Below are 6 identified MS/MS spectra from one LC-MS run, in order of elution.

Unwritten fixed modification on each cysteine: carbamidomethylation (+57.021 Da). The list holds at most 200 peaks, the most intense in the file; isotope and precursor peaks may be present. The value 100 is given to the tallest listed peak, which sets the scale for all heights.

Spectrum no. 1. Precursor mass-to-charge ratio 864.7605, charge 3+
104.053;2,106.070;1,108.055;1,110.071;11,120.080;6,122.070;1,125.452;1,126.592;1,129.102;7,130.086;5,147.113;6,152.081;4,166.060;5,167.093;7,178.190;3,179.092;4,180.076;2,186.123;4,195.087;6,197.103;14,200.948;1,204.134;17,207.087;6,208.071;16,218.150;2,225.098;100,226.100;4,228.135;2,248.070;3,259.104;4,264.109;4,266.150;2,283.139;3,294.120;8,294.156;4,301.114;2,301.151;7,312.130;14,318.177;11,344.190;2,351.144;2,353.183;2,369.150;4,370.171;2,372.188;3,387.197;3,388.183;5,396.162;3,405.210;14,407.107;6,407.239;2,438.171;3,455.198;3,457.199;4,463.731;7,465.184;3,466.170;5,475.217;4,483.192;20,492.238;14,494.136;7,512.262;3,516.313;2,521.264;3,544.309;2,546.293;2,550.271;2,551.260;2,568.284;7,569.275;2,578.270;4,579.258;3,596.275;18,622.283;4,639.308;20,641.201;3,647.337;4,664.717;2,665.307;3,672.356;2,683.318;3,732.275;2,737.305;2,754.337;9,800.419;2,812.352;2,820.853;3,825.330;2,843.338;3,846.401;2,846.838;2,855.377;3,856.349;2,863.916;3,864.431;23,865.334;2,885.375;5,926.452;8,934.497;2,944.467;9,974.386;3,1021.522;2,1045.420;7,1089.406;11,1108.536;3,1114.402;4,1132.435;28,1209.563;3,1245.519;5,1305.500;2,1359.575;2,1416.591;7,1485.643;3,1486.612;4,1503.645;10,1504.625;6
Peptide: GVHIHQAGGSPPASSTSSSSLTNDVAK, 0.90
Modifications: none
Molecular formula: C107H174N34O41
Theoretical neutral mass: 2591.2576 Da
Peak assignments:
mz,ion
147.113,y1
218.150,y2
546.293,y5
647.337,y6
934.497,y9
1021.522,y10
1108.536,y11
294.156,b3
407.239,b4
672.356,b6
800.419,b8
944.467,b10
521.264,b11^2+
130.086,y1-17
683.318,y14-18^2+
926.452,b10-18
463.731,b10-18^2+
512.262,b11-18^2+
129.102,a2
110.071,imm. H

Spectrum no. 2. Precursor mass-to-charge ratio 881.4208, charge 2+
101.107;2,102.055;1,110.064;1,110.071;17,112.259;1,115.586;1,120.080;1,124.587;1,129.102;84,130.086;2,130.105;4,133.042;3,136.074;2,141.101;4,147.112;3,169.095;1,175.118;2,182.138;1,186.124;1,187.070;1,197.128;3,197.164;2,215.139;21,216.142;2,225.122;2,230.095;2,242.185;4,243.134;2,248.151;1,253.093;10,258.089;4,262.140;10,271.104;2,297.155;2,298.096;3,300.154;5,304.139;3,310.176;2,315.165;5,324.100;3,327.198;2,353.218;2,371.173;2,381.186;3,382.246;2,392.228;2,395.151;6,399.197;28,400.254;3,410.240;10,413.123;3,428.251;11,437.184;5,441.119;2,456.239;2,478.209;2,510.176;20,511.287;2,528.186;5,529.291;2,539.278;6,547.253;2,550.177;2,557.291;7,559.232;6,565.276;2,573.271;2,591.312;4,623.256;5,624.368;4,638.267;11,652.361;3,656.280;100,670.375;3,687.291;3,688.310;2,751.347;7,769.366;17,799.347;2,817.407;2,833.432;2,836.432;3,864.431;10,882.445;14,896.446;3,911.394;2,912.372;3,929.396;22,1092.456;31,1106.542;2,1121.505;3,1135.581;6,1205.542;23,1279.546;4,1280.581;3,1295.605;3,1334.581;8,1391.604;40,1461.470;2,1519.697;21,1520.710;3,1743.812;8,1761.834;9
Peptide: ELKGELYCLPCHDK, 0.99
Modifications: only the fixed ones
Molecular formula: C76H120N20O24S2
Theoretical neutral mass: 1760.8226 Da
Peak assignments:
mz,ion
147.112,y1
262.140,y2
399.197,y3
559.232,y4
656.280,y5
769.366,y6
929.396,y7
1092.456,y8
1205.542,y9
1334.581,y10
1391.604,y11
1519.697,y12
243.134,b2
428.251,b4
557.291,b5
670.375,b6
833.432,b7
1106.542,b9
129.102,y1-18
130.086,y1-17
381.186,y3-18
638.267,y5-18
751.347,y6-18
912.372,y7-17
225.122,b2-18
353.218,b3-18
410.240,b4-18
539.278,b5-18
652.361,b6-18
102.055,a1
215.139,a2
400.254,a4
1761.834,precursor
186.124,internal KG
187.070,internal GE
230.095,internal PC-28
242.185,internal LK
253.093,internal HD
258.089,internal PC
297.155,internal KGE-18
298.096,internal CH
300.154,internal GEL
315.165,internal KGE
324.100,internal YC
371.173,internal CLP
395.151,internal PCH
413.123,internal CHD
437.184,internal LYC
510.176,internal PCHD
101.107,imm. K
110.071,imm. H
133.042,imm. C(cam)
136.074,imm. Y
130.105,y1-18 isotope
216.142,a2 isotope
1520.710,y12 isotope

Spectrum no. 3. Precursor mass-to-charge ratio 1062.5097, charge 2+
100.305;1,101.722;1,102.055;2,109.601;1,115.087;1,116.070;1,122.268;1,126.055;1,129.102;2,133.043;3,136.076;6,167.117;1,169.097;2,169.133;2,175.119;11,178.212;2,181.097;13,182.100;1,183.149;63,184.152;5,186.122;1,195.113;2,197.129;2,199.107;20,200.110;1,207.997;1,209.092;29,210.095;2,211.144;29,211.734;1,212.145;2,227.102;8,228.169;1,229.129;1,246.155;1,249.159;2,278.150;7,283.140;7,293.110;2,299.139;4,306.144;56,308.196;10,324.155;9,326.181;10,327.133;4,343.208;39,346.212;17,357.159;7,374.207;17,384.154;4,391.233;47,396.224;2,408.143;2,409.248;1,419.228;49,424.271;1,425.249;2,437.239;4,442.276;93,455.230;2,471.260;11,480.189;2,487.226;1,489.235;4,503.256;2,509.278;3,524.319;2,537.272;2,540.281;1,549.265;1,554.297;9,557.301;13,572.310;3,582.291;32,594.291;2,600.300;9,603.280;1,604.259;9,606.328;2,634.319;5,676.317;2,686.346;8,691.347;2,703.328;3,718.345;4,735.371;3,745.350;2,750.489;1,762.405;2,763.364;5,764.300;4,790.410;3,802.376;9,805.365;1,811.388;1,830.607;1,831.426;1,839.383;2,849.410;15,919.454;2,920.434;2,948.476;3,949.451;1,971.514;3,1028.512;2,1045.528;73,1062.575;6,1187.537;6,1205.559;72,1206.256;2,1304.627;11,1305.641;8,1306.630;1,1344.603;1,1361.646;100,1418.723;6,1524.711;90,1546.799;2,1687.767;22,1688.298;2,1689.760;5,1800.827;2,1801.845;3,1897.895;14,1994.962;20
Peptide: EPPLYYGVCPVYEDVPAR, 0.99
Modifications: only the fixed ones
Molecular formula: C98H142N22O29S
Theoretical neutral mass: 2123.0034 Da
Peak assignments:
mz,ion
175.119,y1
246.155,y2
343.208,y3
442.276,y4
557.301,y5
686.346,y6
849.410,y7
948.476,y8
1045.528,y9
1205.559,y10
603.280,y10^2+
1304.627,y11
1361.646,y12
1524.711,y13
1687.767,y14
1897.895,y16
949.451,y16^2+
1994.962,y17
227.102,b2
324.155,b3
437.239,b4
600.300,b5
763.364,b6
919.454,b8
229.129,y2-17
326.181,y3-17
425.249,y4-17
540.281,y5-17
209.092,b2-18
306.144,b3-18
419.228,b4-18
582.291,b5-18
745.350,b6-18
802.376,b7-18
102.055,a1
199.107,a2
572.310,a5
735.371,a6
167.117,internal PP-28
169.097,internal PA
169.133,internal PV-28
183.149,internal PL-28
195.113,internal PP
197.129,internal PV
211.144,internal PL
299.139,internal YY-28
308.196,internal PPL
327.133,internal YY
357.159,internal VCP
374.207,internal PLY
384.154,internal YYG
471.260,internal PPLY
480.189,internal YGVC
489.235,internal PVYE
537.272,internal PLYY
594.291,internal PLYYG
604.259,internal PVYED
634.319,internal PPLYY
691.347,internal PPLYYG
703.328,internal PVYEDV
133.043,imm. C(cam)
136.076,imm. Y
184.152,internal PL-28 isotope
200.110,a2 isotope
210.095,b2-18 isotope
212.145,internal PL isotope
1305.641,y11 isotope

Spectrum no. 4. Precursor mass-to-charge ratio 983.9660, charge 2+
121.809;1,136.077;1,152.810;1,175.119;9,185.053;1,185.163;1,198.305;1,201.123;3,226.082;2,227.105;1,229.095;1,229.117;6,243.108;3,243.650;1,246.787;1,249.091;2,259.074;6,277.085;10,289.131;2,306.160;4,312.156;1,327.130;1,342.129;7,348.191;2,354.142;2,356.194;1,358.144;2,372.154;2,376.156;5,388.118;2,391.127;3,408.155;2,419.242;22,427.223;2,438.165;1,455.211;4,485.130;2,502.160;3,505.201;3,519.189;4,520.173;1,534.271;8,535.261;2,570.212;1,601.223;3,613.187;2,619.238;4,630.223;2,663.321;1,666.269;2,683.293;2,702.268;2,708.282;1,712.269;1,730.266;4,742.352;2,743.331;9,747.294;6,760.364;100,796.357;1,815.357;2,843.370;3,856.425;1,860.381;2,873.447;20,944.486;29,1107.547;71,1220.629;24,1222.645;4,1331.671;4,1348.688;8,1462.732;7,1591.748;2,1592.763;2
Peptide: VEM[Oxidation]ENQIYAIPEDIMR, 0.99
Modifications: oxidation on M3
Molecular formula: C84H135N21O29S2
Theoretical neutral mass: 1965.9176 Da
Peak assignments:
mz,ion
175.119,y1
306.160,y2
419.242,y3
534.271,y4
760.364,y6
873.447,y7
944.486,y8
1107.547,y9
1220.629,y10
1348.688,y11
1462.732,y12
229.117,b2
376.156,b3
505.201,b4
619.238,b5
747.294,b6
860.381,b7
289.131,y2-17
742.352,y6-18
743.331,y6-17
856.425,y7-17
1331.671,y11-17
312.156,b3-64
358.144,b3-18
601.223,b5-18
683.293,b6-64
730.266,b6-17
201.123,a2
243.108,internal NQ
249.091,internal EM[Oxidation]-28
259.074,internal EM[Oxidation]-18
277.085,internal EM[Oxidation]
342.129,internal PED
348.191,internal IYA
356.194,internal NQI
391.127,internal M[Oxidation]EN
455.211,internal IPED
519.189,internal M[Oxidation]ENQ
520.173,internal EM[Oxidation]EN
136.077,imm. Y

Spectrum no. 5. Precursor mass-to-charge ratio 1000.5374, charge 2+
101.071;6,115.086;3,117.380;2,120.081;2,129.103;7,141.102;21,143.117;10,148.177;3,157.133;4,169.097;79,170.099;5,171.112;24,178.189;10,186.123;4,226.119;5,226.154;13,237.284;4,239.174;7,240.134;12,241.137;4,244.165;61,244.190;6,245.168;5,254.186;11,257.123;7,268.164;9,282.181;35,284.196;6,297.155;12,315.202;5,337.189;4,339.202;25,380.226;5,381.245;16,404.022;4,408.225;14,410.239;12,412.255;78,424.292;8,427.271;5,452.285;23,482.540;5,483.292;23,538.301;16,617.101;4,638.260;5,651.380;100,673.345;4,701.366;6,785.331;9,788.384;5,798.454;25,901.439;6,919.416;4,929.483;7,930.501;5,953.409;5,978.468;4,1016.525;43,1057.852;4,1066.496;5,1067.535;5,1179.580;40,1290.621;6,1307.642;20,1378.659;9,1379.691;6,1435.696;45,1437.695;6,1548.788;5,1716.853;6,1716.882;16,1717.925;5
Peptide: VAIPAIGAQYSMFPAAPAPK, 0.99
Modifications: none
Molecular formula: C94H146N22O24S
Theoretical neutral mass: 1999.0601 Da
Peak assignments:
mz,ion
244.165,y2
315.202,y3
412.255,y4
483.292,y5
651.380,y7
798.454,y8
929.483,y9
1016.525,y10
1179.580,y11
1307.642,y12
1378.659,y13
1435.696,y14
1548.788,y15
1716.882,y17
171.112,b2
284.196,b3
381.245,b4
452.285,b5
129.103,y1-18
226.154,y2-18
1290.621,y12-17
143.117,a2
424.292,a5
141.102,internal PA-28
169.097,internal PA
240.134,internal PAA
257.123,internal GAQ
282.181,internal AIP
337.189,internal PAAP
339.202,internal PAIG
408.225,internal PAAPA
410.239,internal PAIGA
101.071,imm. Q
120.081,imm. F
170.099,internal PA isotope
241.137,internal PAA isotope
245.168,y2 isotope

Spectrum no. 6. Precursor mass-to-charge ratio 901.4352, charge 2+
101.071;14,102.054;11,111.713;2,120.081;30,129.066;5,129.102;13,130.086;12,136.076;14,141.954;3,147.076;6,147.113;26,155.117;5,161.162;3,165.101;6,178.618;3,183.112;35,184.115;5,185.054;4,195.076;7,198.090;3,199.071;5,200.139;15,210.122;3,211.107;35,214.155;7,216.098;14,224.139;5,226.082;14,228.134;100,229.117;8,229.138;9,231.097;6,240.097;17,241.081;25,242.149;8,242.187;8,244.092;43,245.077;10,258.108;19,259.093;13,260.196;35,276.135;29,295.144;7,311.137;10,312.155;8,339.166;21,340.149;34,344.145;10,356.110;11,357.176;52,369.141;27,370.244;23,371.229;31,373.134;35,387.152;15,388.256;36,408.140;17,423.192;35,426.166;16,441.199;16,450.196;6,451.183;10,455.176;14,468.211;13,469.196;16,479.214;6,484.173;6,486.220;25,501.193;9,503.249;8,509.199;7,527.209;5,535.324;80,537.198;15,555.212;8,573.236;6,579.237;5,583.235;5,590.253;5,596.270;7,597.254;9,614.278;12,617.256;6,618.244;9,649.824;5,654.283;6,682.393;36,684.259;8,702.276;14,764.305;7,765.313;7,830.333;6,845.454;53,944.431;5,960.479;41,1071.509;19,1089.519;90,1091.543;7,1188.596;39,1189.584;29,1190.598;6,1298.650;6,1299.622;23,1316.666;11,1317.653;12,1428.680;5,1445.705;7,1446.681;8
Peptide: LNEEQVEDYFFQLK, 0.99
Modifications: none
Molecular formula: C83H120N18O27
Theoretical neutral mass: 1800.8570 Da
Peak assignments:
mz,ion
147.113,y1
260.196,y2
388.256,y3
535.324,y4
682.393,y5
845.454,y6
960.479,y7
1089.519,y8
1188.596,y9
1316.666,y10
1445.705,y11
228.134,b2
357.176,b3
486.220,b4
614.278,b5
129.102,y1-18
130.086,y1-17
242.187,y2-18
370.244,y3-18
371.229,y3-17
1071.509,y8-18
1298.650,y10-18
1299.622,y10-17
649.824,y10-18^2+
1428.680,y11-17
210.122,b2-18
211.107,b2-17
339.166,b3-18
340.149,b3-17
468.211,b4-18
469.196,b4-17
596.270,b5-18
597.254,b5-17
200.139,a2
214.155,internal QL-28
216.098,internal NE-28
226.082,internal NE-18
229.117,internal VE
231.097,internal EE-28
240.097,internal EQ-18
241.081,internal EE-18
242.149,internal QL
244.092,internal NE
245.077,internal ED
258.108,internal EQ
259.093,internal EE
276.135,internal FQ
295.144,internal FF
311.137,internal YF
344.145,internal VED
369.141,internal EEQ-18
373.134,internal NEE
387.152,internal EEQ
408.140,internal EDY
426.166,internal DYF
501.193,internal NEEQ
555.212,internal EDYF
573.236,internal DYFF
101.071,imm. Q
102.054,imm. E
120.081,imm. F
136.076,imm. Y
229.138,b2 isotope

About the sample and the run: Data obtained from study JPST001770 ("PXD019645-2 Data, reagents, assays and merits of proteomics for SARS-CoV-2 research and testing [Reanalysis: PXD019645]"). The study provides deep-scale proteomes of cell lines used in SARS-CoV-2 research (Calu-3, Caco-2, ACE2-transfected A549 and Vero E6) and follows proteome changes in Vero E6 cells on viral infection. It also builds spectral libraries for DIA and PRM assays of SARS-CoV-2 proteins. Digest: trypsin. The measurements were made on Orbitrap Fusion Lumos.